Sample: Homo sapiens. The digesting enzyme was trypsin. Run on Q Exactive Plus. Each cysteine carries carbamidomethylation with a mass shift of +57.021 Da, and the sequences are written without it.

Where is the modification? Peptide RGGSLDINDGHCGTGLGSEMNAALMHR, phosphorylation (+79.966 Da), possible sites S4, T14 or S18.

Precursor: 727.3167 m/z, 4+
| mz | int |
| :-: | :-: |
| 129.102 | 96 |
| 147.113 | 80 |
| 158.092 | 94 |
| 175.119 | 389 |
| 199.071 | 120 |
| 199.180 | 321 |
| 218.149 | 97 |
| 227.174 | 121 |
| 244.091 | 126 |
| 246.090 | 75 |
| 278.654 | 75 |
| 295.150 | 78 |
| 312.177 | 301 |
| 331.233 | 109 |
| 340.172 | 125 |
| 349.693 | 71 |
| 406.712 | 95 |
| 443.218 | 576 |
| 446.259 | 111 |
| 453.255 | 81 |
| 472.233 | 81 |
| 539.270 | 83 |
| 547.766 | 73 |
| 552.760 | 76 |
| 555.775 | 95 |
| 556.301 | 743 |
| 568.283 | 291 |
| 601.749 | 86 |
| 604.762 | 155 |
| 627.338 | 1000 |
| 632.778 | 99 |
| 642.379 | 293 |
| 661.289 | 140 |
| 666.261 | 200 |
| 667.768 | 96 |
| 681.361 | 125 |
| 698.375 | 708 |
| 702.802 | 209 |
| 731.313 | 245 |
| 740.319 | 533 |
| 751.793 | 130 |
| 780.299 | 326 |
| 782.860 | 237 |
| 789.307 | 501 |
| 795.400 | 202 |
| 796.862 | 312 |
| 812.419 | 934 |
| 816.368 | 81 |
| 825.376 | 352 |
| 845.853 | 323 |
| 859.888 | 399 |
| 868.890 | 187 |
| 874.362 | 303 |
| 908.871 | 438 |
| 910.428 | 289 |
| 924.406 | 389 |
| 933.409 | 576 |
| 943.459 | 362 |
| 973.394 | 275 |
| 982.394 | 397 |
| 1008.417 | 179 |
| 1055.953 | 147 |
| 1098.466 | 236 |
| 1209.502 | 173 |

RGGS[Phospho]LDINDGHCGTGLGSEMNAALMHR, with S4 as the site. The evidence from b11^2 at 601.749, b6 at 666.261 and b9 at 1008.417 fits S4 and not T14. Evidence: b15^2 at 789.307, b16^2 at 845.853 and b17^2 at 874.362. Fits S4. Does not fit S18.

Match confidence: 99%
Peak assignments: y1-NH3 at 158.092, y1 at 175.119, internal MN at 246.090, y4^2 at 278.654, y2-NH3 at 295.150, y2 at 312.177, b4-H3PO4 at 340.172, y6^2 at 349.693, y7^2 at 406.712, y3 at 443.218, b5-H3PO4 at 453.255, y8^2 at 472.233, y4-NH3 at 539.270, b11-H3PO4^2 at 552.760, y4 at 556.301, b6-H3PO4 at 568.283, b11^2 at 601.749, y5 at 627.338, b12-H3PO4^2 at 632.778, b13-H3PO4^2 at 661.289, b6 at 666.261, b7-H3PO4 at 681.361, y6 at 698.375, b15-H3PO4^2 at 740.319, b14-H2O^2 at 751.793, b15-H2O^2 at 780.299, b15^2 at 789.307, b16-H3PO4^2 at 796.862, y7 at 812.419, b17-H3PO4^2 at 825.376, b16^2 at 845.853, b18-H3PO4^2 at 868.890, b17^2 at 874.362, b18-H2O^2 at 908.871, b9-H3PO4 at 910.428, b19-H3PO4^2 at 933.409, y8 at 943.459, b19-H2O^2 at 973.394, b19^2 at 982.394, b9 at 1008.417, b21-H3PO4^2 at 1055.953